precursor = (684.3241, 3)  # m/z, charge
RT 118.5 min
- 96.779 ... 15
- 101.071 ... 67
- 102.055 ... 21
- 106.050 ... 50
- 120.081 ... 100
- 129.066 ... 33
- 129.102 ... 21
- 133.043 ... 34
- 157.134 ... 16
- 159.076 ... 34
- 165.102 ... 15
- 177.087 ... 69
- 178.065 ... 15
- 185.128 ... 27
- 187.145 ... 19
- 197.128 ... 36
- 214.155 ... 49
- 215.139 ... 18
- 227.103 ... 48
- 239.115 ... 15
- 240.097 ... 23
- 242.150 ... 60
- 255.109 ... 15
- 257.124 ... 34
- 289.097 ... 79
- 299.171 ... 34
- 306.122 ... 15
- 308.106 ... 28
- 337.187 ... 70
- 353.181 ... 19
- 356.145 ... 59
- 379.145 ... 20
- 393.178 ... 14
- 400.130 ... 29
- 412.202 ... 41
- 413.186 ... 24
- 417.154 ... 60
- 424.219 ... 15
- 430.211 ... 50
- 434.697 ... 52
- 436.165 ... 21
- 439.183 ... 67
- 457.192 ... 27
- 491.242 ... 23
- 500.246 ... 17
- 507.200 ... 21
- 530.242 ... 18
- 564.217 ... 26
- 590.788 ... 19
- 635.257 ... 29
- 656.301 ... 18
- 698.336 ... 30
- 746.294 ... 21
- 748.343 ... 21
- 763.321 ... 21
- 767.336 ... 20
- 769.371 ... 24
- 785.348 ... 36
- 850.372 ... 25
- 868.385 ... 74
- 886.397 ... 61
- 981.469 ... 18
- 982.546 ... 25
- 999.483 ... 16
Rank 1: QIGMPEETLQAFC[Carbamidomethyl]QQLAS - 0.99
Modifications: carbamidomethylation on C13
Elemental formula: C87H139N23O30S2
Theoretical neutral mass: 2049.9500 Da
Annotated peaks:
- 96.779 ... 15 "unknown"
- 101.071 ... 67 "a1"
- 102.055 ... 21 "imm E"
- 106.050 ... 50 "y1"
- 120.081 ... 100 "imm F"
- 129.066 ... 33 "unknown"
- 129.102 ... 21 "unknown"
- 133.043 ... 34 "imm C(cam)"
- 157.134 ... 16 "unknown"
- 159.076 ... 34 "y2-H2O"
- 165.102 ... 15 "unknown"
- 177.087 ... 69 "y2"
- 178.065 ... 15 "unknown"
- 185.128 ... 27 "unknown"
- 187.145 ... 19 "unknown"
- 197.128 ... 36 "unknown"
- 214.155 ... 49 "a2"
- 215.139 ... 18 "unknown"
- 227.103 ... 48 "unknown"
- 239.115 ... 15 "unknown"
- 240.097 ... 23 "unknown"
- 242.150 ... 60 "b2"
- 255.109 ... 15 "unknown"
- 257.124 ... 34 "unknown"
- 289.097 ... 79 "unknown"
- 299.171 ... 34 "b3"
- 306.122 ... 15 "unknown"
- 308.106 ... 28 "unknown"
- 337.187 ... 70 "unknown"
- 353.181 ... 19 "unknown"
- 356.145 ... 59 "internal PEE"
- 379.145 ... 20 "internal AFC[Carbamidomethyl]"
- 393.178 ... 14 "unknown"
- 400.130 ... 29 "unknown"
- 412.202 ... 41 "b4-H2O"
- 413.186 ... 24 "b4-NH3"
- 417.154 ... 60 "internal C[Carbamidomethyl]QQ"
- 424.219 ... 15 "unknown"
- 430.211 ... 50 "b4"
- 434.697 ... 52 "unknown"
- 436.165 ... 21 "internal FC[Carbamidomethyl]Q"
- 439.183 ... 67 "unknown"
- 457.192 ... 27 "internal PEET"
- 491.242 ... 23 "unknown"
- 500.246 ... 17 "unknown"
- 507.200 ... 21 "internal QAFC[Carbamidomethyl]"
- 530.242 ... 18 "internal C[Carbamidomethyl]QQL"
- 564.217 ... 26 "unknown"
- 590.788 ... 19 "unknown"
- 635.257 ... 29 "unknown"
- 656.301 ... 18 "b6"
- 698.336 ... 30 "internal PEETLQ"
- 746.294 ... 21 "unknown"
- 748.343 ... 21 "unknown"
- 763.321 ... 21 "unknown"
- 767.336 ... 20 "b7-H2O"
- 769.371 ... 24 "unknown"
- 785.348 ... 36 "b7"
- 850.372 ... 25 "unknown"
- 868.385 ... 74 "b8-H2O"
- 886.397 ... 61 "b8"
- 981.469 ... 18 "b9-H2O"
- 982.546 ... 25 "unknown"
- 999.483 ... 16 "b9"

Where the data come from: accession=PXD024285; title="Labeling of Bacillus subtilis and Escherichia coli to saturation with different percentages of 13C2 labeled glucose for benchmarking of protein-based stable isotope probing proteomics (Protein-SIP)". The study's record names Escherichia coli and Bacillus subtilis subsp. subtilis 6051-HGW. Experimental condition: strain: K12; material: cells; medium: M9 minimal medium with glucose; treatment: glucose-2-13C labeling; dose: 0% 13C2 glucose (natural abundance). Proteolysis was carried out with trypsin. These are HCD spectra acquired on Q Exactive Plus.